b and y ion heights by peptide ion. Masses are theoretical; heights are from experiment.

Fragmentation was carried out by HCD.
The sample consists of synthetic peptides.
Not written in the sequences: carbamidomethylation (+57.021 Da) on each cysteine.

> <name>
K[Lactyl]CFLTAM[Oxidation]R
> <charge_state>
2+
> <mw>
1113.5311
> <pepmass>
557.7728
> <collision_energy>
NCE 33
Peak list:
175.119 : 72 [y(1)]
322.154 : 10 [y(2)]
393.191 : 16 [y(3)]
494.239 : 60 [y(4)]
607.323 : 50 [y(5)]
754.392 : 100 [y(6)]

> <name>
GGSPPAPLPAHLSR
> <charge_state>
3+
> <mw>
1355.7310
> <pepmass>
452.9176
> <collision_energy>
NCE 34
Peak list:
115.050 : 3 [b(2)]
175.119 : 51 [y(1)]
202.082 : 4 [b(3)]
256.651 : 17 [y(4)++]
262.151 : 10 [y(2)]
292.169 : 2 [y(5)++]
340.696 : 58 [y(6)++]
375.235 : 18 [y(3)]
397.238 : 6 [y(7)++]
445.764 : 17 [y(8)++]
481.283 : 10 [y(9)++]
512.294 : 16 [y(4)]
529.809 : 2 [y(10)++]
578.335 : 8 [y(11)++]
583.331 : 9 [y(5)]
680.384 : 100 [y(6)]
793.468 : 10 [y(7)]
890.521 : 42 [y(8)]
961.558 : 9 [y(9)]
1058.611 : 6 [y(10)]

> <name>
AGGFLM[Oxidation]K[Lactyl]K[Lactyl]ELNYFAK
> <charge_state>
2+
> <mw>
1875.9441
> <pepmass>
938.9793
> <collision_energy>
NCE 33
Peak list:
129.066 : 9 [b(2)]
147.113 : 84 [y(1)]
186.087 : 39 [b(3)]
218.150 : 72 [y(2)]
333.156 : 46 [b(4)]
365.218 : 68 [y(3)]
446.240 : 13 [b(5)]
528.282 : 61 [y(4)]
593.275 : 12 [b(6)]
642.325 : 65 [y(5)]
642.845 : 10 [y(9)++]
716.363 : 13 [y(10)++]
755.409 : 59 [y(6)]
793.391 : 23 [b(7)]
830.408 : 19 [b(13)++]
884.451 : 78 [y(7)]
993.507 : 13 [b(8)]
1084.567 : 100 [y(8)]
1122.550 : 21 [b(9)]
1235.634 : 13 [b(10)]
1284.683 : 90 [y(9)]
1349.677 : 19 [b(11)]
1431.719 : 40 [y(10)]
1544.803 : 12 [y(11)]

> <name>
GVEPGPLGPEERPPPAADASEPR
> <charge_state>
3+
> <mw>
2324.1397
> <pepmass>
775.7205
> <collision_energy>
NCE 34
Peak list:
157.097 : 23 [b(2)]
175.119 : 38 [y(1)]
272.172 : 80 [y(2)]
537.267 : 6 [b(6)]
559.283 : 27 [y(5)]
632.326 : 10 [y(12)++]
809.895 : 68 [y(15)++]
838.405 : 100 [y(16)++]
894.947 : 25 [y(17)++]
913.437 : 15 [y(9)]
943.474 : 27 [y(18)++]
971.984 : 50 [y(19)++]
1020.511 : 91 [y(20)++]
1107.543 : 25 [y(11)]

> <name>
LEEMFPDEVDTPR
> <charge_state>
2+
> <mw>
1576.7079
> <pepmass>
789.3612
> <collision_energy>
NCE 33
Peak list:
175.119 : 4 [y(1)]
243.134 : 33 [b(2)]
272.172 : 6 [y(2)]
372.177 : 33 [b(3)]
373.219 : 21 [y(3)]
464.722 : 6 [y(8)++]
488.246 : 4 [y(4)]
503.217 : 4 [b(4)]
538.256 : 3 [y(9)++]
587.315 : 7 [y(5)]
650.285 : 1 [b(5)]
716.357 : 18 [y(6)]
831.384 : 7 [y(7)]
928.437 : 100 [y(8)]
1075.505 : 26 [y(9)]
1206.546 : 11 [y(10)]
1335.589 : 8 [y(11)]
1464.631 : 1 [y(12)]

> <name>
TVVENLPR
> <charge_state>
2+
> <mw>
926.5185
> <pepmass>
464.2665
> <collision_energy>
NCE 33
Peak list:
175.119 : 6 [y(1)]
201.123 : 33 [b(2)]
272.172 : 10 [y(2)]
300.192 : 2 [b(3)]
364.208 : 1 [y(6)++]
385.256 : 3 [y(3)]
429.234 : 1 [b(4)]
499.299 : 25 [y(4)]
628.341 : 36 [y(5)]
727.410 : 100 [y(6)]
826.478 : 3 [y(7)]

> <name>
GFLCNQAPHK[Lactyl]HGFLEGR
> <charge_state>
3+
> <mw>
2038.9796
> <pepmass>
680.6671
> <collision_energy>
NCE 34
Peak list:
175.119 : 24 [y(1)]
205.097 : 53 [b(2)]
232.140 : 35 [y(2)]
318.181 : 22 [b(3)]
361.183 : 5 [y(3)]
408.212 : 4 [y(7)++]
474.267 : 11 [y(4)]
478.212 : 5 [b(4)]
508.270 : 8 [y(8)++]
576.799 : 33 [y(9)++]
621.336 : 12 [y(5)]
625.325 : 100 [y(10)++]
660.844 : 38 [y(11)++]
678.357 : 50 [y(6)]
781.895 : 40 [y(13)++]
815.416 : 67 [y(7)]
1015.532 : 34 [y(8)]
1152.591 : 15 [y(9)]
1249.644 : 75 [y(10)]
1320.681 : 14 [y(11)]

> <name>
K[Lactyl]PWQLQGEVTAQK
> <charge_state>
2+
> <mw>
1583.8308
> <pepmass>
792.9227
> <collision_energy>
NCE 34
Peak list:
147.113 : 56 [y(1)]
275.171 : 37 [y(2)]
298.176 : 54 [b(2)]
338.187 : 8 [y(6)++]
346.208 : 43 [y(3)]
447.256 : 65 [y(4)]
484.255 : 100 [b(3)]
520.264 : 7 [b(8)++]
546.325 : 26 [y(5)]
612.314 : 44 [b(4)]
675.367 : 10 [y(6)]
692.865 : 23 [y(12)++]
725.398 : 36 [b(5)]
732.389 : 65 [y(7)]
853.457 : 28 [b(6)]
860.447 : 38 [y(8)]
910.478 : 11 [b(7)]
973.531 : 79 [y(9)]
1039.521 : 32 [b(8)]
1101.590 : 43 [y(10)]
1138.589 : 7 [b(9)]
1287.669 : 30 [y(11)]
1384.722 : 19 [y(12)]

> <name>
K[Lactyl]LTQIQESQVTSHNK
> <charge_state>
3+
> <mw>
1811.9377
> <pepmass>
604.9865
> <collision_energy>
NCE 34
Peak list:
147.113 : 33 [y(1)]
261.156 : 41 [y(2)]
272.160 : 6 [b(4)++]
293.651 : 6 [y(5)++]
314.207 : 66 [b(2)]
328.703 : 8 [b(5)++]
392.732 : 8 [b(6)++]
398.215 : 40 [y(3)]
415.255 : 33 [b(3)]
450.730 : 7 [y(8)++]
457.253 : 10 [b(7)++]
485.247 : 50 [y(4)]
500.769 : 4 [b(8)++]
543.314 : 81 [b(4)]
579.281 : 7 [y(10)++]
586.294 : 100 [y(5)]
614.333 : 6 [b(10)++]
635.823 : 7 [y(11)++]
656.398 : 52 [b(5)]
685.363 : 80 [y(6)]
699.852 : 4 [y(12)++]
750.376 : 20 [y(13)++]
784.456 : 15 [b(6)]
813.421 : 29 [y(7)]
900.453 : 74 [y(8)]
913.499 : 8 [b(7)]
1029.496 : 67 [y(9)]
1157.555 : 37 [y(10)]
1270.639 : 26 [y(11)]